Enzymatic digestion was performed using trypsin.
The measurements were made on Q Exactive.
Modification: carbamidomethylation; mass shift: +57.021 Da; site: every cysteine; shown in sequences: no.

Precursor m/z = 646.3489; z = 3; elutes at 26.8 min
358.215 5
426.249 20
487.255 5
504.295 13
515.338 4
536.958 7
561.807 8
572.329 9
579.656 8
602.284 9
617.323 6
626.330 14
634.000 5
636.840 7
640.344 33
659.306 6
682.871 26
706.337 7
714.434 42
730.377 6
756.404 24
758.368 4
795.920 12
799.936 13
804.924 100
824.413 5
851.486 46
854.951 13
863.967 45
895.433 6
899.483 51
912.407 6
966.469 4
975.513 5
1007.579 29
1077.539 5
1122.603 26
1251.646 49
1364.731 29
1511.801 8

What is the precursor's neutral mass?
Neutral mass = 3 × (m/z − 1.00728) = 1936.025 Da.

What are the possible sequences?
1. EAKPFIEDGVHAQNLIR, probability 0.99

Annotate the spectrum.
358.215,int. PFI
426.249,y7²⁺
487.255,int. PFIE
504.295,y9²⁺
515.338,y4
536.958,y14³⁺
561.807,y10²⁺
579.656,y15³⁺
602.284,int. PFIED
617.323,y11-H2O²⁺
626.330,y11²⁺
640.344,prec-H2O³⁺
659.306,int. PFIEDG
682.871,y12²⁺
714.434,y6
756.404,y13²⁺
795.920,y14-H2O²⁺
804.924,y14²⁺
851.486,y7
1007.579,y9
1122.603,y10
1251.646,y11
1364.731,y12
1511.801,y13